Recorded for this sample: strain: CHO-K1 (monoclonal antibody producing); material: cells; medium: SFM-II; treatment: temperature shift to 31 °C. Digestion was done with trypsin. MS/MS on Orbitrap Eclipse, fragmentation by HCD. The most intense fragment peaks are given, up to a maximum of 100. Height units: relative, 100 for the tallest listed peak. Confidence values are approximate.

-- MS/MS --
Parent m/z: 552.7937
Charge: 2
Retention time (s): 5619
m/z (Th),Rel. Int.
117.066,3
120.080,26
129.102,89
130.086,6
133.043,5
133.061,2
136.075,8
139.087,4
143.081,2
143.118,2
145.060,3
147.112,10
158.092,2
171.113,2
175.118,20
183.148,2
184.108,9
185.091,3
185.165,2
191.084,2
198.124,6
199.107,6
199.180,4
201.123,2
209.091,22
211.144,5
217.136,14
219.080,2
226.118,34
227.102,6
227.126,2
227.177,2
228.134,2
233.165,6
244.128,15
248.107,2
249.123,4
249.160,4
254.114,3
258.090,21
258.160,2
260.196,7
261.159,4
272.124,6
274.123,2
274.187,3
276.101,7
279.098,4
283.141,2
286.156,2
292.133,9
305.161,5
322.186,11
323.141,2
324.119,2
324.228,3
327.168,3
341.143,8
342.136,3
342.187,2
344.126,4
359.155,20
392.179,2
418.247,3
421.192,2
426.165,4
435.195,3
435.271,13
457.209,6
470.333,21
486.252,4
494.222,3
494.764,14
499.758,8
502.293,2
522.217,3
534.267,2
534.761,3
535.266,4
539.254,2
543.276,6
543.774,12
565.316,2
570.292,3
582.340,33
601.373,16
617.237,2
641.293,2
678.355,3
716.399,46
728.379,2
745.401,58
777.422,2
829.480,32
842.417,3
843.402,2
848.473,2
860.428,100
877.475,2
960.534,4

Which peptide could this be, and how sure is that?
GSMIDMPLLK, probability 99%

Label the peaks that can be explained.
ion	m/z
a2	117.066
y1-H2O	129.102
y1-NH3	130.086
b2	145.060
y1	147.112
a3	248.107
b3-H2O	258.090
y2	260.196
b3	276.101
y4	470.333
y5	601.373
b6-H2O	617.237
y6	716.399
y7	829.480

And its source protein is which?
Citramalyl-CoA lyase, mitochondrial (Clybl, A0A8C2MKV0), residues 314 to 323; it is shared, with other genes numbering 2.